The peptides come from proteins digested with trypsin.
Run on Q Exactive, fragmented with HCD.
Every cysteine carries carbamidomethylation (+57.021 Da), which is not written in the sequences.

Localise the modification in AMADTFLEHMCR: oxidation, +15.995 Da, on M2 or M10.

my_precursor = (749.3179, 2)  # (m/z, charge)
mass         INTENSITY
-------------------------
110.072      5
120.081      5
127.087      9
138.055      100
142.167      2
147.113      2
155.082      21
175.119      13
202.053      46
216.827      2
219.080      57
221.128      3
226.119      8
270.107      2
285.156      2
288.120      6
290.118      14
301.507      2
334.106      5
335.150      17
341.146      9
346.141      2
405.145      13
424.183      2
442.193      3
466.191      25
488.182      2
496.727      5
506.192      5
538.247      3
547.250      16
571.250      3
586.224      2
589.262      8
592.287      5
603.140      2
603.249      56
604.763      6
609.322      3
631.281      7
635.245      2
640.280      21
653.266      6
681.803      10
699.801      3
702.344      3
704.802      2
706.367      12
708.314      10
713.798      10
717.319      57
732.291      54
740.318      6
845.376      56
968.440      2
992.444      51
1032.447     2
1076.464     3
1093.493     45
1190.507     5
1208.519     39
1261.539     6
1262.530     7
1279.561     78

The modification is located at M2, i.e. AM(ox)ADTFLEHMCR. Looking at b2 at 219.080, y6 at 845.376 and y10 at 1279.561, the match is with M2, not with M10.

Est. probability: 0.99
Peaks accounted for:
175.119,y1
335.150,y2
466.191,y3
603.249,y4
732.291,y5
845.376,y6
992.444,y7
496.727,y7 2+
1093.493,y8
547.250,y8 2+
1208.519,y9
604.763,y9 2+
1279.561,y10
640.280,y10 2+
713.798,y11 2+
219.080,b2
290.118,b3
405.145,b4
506.192,b5
653.266,b6
1032.447,b9
586.224,y4-NH3
1076.464,y8-NH3
538.247,y8-H2O 2+
1190.507,y9-H2O
1261.539,y10-H2O
1262.530,y10-NH3
631.281,y10-H2O 2+
681.803,y11-CH4SO 2+
155.082,b2-CH4SO
226.119,b3-CH4SO
341.146,b4-CH4SO
442.193,b5-CH4SO
488.182,b5-H2O
589.262,b6-CH4SO
635.245,b6-H2O
702.344,b7-CH4SO
717.319,prec-CH4SO 2+
740.318,prec-H2O 2+
270.107,int ADT-H2O
288.120,int ADT
334.106,int M(ox)AD
110.072,imm H
120.081,imm F